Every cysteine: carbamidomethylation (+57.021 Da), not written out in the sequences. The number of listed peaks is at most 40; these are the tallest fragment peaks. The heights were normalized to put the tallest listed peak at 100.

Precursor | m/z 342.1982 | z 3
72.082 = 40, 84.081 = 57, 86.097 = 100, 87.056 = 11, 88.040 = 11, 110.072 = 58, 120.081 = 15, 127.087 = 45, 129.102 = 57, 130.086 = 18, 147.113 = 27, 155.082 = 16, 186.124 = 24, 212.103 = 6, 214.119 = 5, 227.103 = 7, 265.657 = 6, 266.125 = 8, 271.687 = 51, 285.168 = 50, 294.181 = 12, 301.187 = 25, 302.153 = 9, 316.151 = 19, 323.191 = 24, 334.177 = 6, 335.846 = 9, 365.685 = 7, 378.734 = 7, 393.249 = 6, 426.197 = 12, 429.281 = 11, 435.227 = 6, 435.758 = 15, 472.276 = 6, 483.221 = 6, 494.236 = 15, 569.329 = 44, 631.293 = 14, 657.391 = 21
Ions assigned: 147.113 -> y_1 +K, 301.187 -> y_3 +GP, 429.281 -> y_4 +K, 271.687 -> y_5(2+) +L, 657.391 -> y_6 +D, 378.734 -> y_7(2+) +V, 435.758 -> y_8(2+) +N, 323.191 -> y_9(3+) +P, 155.082 -> b_2 +GP, 483.221 -> b_5 +NVD, 129.102 -> y_1-H2O, 130.086 -> y_1-NH3, 127.087 -> a_2, 186.124 -> internal-KG, 212.103 -> internal-PN, 214.119 -> internal-NV, 426.197 -> internal-PNVD, 72.082 -> V immonium, 84.081 -> K-NH3 immonium, 86.097 -> L/I immonium, 87.056 -> N immonium, 88.040 -> D immonium
Ranked matches:
#1 GPNVDLKGPK: high, 99%
Modified residues: none | Error: +1.4 ppm | Intensity explained: 66% | Species: Homo sapiens | Neutral mass: 1023.573 Da | Residues whose order the peaks leave open: G8-P9

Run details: The sample was prepared from Homo sapiens. Experimental condition: material: glioblastoma cell line cells. Fragmentation = HCD.